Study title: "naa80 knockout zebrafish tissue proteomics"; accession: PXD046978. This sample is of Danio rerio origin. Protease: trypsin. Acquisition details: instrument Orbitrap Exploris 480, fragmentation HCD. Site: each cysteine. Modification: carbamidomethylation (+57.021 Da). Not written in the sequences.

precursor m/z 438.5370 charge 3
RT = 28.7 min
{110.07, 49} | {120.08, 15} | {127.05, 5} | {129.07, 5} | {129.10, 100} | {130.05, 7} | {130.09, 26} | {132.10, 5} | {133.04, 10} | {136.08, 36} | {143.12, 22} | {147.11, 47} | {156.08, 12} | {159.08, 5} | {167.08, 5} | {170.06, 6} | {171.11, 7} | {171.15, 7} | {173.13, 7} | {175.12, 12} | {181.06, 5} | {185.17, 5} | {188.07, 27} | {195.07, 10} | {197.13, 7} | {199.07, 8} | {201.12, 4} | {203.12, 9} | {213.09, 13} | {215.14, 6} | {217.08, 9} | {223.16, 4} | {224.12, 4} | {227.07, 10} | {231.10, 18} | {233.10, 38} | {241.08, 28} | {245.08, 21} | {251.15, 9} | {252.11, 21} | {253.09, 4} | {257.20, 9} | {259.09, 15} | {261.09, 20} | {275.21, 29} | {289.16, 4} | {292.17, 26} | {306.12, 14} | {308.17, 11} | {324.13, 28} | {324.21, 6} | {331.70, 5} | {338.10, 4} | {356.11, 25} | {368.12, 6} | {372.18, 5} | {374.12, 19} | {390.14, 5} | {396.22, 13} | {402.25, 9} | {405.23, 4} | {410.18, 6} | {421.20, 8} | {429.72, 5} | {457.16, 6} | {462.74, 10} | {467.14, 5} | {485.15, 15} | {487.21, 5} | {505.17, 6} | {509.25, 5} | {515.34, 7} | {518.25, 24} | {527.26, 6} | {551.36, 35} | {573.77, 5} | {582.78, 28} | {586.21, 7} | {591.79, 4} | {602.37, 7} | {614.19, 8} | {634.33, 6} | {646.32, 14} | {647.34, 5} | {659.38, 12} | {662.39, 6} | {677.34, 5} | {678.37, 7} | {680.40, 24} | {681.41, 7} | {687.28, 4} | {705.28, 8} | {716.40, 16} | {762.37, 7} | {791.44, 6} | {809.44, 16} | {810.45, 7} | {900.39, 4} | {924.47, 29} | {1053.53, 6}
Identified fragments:
ion	m/z
y1 +K	147.11
y2 +K	275.21
y4 +LY	551.36
y5 +E	680.40
y6 +E	809.44
y7 +D	924.47
y7++	462.74
y8 +E	1053.53
y8++	527.26
y9++ +E	591.79
b2 +ME	261.09
b3 +E	390.14
b4 +D	505.17
y1-H2O	129.10
y1-NH3	130.09
y2-H2O	257.20
y5-H2O	662.39
y5-H2O++	331.70
y6-H2O	791.44
y6-H2O++	396.22
y8-H2O++	518.25
y9-H2O++	582.78
a2	233.10
int EED-H2O	356.11
int EEL	372.18
int EED	374.12
int DEEL	487.21
imm(Y)	136.08
Proposed sequence: MEEDEELYKK
Match probability: 99%
PTMs: none
Molecular formula: C56H88N12O22S
Explained intensity: 45%
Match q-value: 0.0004
Protein's organism: Danio rerio
Specificity: one end was not made by the enzyme